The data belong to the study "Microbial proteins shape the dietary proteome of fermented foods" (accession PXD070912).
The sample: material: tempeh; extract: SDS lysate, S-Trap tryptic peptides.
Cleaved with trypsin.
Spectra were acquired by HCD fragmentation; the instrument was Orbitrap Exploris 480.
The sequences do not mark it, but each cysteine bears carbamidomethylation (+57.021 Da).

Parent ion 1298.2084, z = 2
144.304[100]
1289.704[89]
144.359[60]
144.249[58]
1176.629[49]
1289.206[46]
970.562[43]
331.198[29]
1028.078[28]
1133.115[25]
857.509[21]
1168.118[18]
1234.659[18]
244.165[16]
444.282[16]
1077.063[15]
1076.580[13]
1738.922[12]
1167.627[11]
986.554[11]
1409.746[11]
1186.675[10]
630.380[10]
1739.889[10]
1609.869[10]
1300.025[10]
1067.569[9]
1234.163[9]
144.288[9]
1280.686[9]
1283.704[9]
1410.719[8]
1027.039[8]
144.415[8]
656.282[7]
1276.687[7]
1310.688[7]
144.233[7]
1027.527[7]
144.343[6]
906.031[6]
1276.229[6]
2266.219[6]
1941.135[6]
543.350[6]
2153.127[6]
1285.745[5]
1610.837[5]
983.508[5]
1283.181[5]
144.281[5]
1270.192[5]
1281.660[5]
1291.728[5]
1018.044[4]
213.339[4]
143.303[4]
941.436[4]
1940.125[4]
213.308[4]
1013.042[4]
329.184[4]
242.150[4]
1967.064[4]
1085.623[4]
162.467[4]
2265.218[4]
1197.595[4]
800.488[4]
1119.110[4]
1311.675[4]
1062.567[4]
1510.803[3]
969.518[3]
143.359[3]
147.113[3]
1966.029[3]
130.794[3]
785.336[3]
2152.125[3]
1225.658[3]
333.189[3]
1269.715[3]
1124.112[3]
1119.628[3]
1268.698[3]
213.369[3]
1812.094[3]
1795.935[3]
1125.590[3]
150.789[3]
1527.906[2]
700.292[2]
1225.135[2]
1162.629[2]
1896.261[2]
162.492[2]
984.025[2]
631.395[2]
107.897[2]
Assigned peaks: 147.11 = y(1) +K, 244.17 = y(2) +P, 331.20 = y(3) +S, 444.28 = y(4) +I, 543.35 = y(5) +V, 630.38 = y(6) +S, 800.49 = y(8) +GL, 857.51 = y(9) +G, 986.55 = y(10) +E, 1085.62 = y(11) +V, 1186.68 = y(12) +T, 1285.75 = y(13) +V, 906.03 = y(17) 2+, 1940.13 = y(18) +E, 970.56 = y(18) 2+, 1028.08 = y(19) 2+ +D, 242.15 = b(2) +LQ, 329.18 = b(3) +S, 656.28 = b(6) +PDD, 785.34 = b(7) +E, 941.44 = b(8) +R, 1197.60 = b(10) +KQ, 1310.69 = b(11) +I, 1409.75 = b(12) +V, 1510.80 = b(13) +T, 1609.87 = b(14) +V, 1738.92 = b(15) +E, 1795.94 = b(16) +G, 1966.03 = b(18) +GL, 983.51 = b(18) 2+, 1027.04 = b(19) 2+ +S, 2152.13 = b(20) +V, 1076.58 = b(20) 2+, 2265.22 = b(21) +I, 1133.12 = b(21) 2+, 1176.63 = b(22) 2+ +S, 1225.14 = b(23) 2+ +P, 969.52 = y(10)-NH3, 1268.70 = y(13)-NH3, 2153.13 = y(20)-NH3, 1077.06 = y(20)-NH3 2+, 1125.59 = y(21)-NH3 2+, 1018.04 = b(19)-H2O 2+, 1067.57 = b(20)-H2O 2+, 1124.11 = b(21)-H2O 2+, 1167.63 = b(22)-H2O 2+, 1168.12 = b(22)-NH3 2+, 1289.21 = parent-H2O 2+, 1289.70 = parent-NH3 2+, 1941.14 = y(18) iso1, 2266.22 = b(21) iso1
Candidate peptides:
  LQSPDDERKQIVTVEGGLSVISPK: confident
Precursor mass error: +4.1 ppm | Backbone bonds with an ion: 19 of 23 | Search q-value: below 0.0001 | Measured neutral mass: 2594.402 Da